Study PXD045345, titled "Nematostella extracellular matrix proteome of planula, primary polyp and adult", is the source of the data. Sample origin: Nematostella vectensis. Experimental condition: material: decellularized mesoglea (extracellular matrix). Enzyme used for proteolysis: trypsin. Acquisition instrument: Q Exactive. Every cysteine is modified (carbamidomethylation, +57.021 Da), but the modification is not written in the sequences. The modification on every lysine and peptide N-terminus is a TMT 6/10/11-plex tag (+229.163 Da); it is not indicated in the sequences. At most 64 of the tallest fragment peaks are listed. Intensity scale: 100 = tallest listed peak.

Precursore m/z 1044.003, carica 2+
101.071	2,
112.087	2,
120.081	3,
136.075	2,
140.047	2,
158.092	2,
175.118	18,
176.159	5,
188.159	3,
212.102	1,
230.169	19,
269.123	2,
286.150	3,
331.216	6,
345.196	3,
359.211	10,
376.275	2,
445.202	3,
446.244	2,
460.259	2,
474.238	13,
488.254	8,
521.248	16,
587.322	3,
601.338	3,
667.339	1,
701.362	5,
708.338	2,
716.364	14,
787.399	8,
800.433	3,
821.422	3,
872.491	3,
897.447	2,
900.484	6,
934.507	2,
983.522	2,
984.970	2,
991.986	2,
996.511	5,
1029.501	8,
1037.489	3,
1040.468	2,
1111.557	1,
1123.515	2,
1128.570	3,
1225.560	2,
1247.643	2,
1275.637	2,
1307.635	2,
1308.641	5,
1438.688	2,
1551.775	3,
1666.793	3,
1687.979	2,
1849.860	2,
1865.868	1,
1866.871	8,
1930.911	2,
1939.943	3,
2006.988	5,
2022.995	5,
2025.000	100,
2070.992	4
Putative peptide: EELDAIM[+15.9949]QIYN[+0.9840]SMQR (fairly high); or EELDAIM[+15.9949]Q[+0.9840]IYNSMQR (very low)
Positional isomers that this scan does not fully resolve.
Mods: oxidation on M7 and deamidation on N11 | Elemental formula: C85[13C]4H144N21[15N]O31S2 | Calculated monoisotopic mass: 2085.9914 Da | Intensity explained: 38% | Cleavages seen: 8 of 14 | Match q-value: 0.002 | Protein match: Fibrillar collagen NC1 domain-containing protein (NEMVEDRAFT_v1g240903, A7RV65) | Order not fixed by the main ion series: M7-N11, S12-Q14
Matched peaks, taking the likeliest candidate: 101.071 imm(Q) | 112.087 imm(R-NH3) | 136.075 imm(Y) | 158.092 y1-NH3 | 175.118 y1 | 230.169 cleaved tag | 286.150 y2-NH3 | 331.216 a1 | 359.211 b1 | 460.259 a2 | 488.254 b2 | 521.248 y4 | 601.338 b3 | 716.364 b4 | 787.399 b5 | 872.491 a6 | 900.484 b6 | 983.522 b7-CH4SO | 1029.501 b7-H2O | 1123.515 y9-CH4SO | 1307.635 y11-CH4SO